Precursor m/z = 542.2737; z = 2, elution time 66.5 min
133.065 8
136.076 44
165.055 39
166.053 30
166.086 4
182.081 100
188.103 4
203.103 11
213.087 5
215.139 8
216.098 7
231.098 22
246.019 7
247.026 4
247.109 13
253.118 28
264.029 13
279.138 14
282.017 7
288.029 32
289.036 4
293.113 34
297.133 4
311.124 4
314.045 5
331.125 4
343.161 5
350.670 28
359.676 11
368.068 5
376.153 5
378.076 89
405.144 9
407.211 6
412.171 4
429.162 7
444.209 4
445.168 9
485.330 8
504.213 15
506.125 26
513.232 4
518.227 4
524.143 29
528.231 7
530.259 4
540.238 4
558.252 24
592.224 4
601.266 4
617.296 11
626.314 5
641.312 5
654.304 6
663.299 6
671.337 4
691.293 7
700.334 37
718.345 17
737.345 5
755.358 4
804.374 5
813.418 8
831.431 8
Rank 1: VM(ox)EQITLAY
Reliability: 0.99
Monoisotopic mass: 1082.5318 Da
Mass error: +1.0 ppm
Protein: Zinc transporter ZIP1 (SLC39A1, Q9NY26)
Species: Homo sapiens
Measured neutral mass: 1082.533 Da
Labelled peaks: 182.081: y1+; 253.118: y2+; 247.109: b2+; 376.153: b3+; 504.213: b4+; 617.296: b5+; 718.345: b6+; 831.431: b7+; 700.334: b6-H2O+; 813.418: b7-H2O+; 405.144: M(ox)EQ internal; 518.227: M(ox)EQI internal; 136.076: Imm-Y

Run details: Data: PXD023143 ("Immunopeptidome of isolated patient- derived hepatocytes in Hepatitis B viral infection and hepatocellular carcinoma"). Sampled organism(s): Homo sapiens. Recorded for this sample: extract: HLA-I bound peptides (immunoprecipitation). The peptides were analyzed without enzymatic digestion. Which instrument and fragmentation? Orbitrap Fusion Lumos and HCD.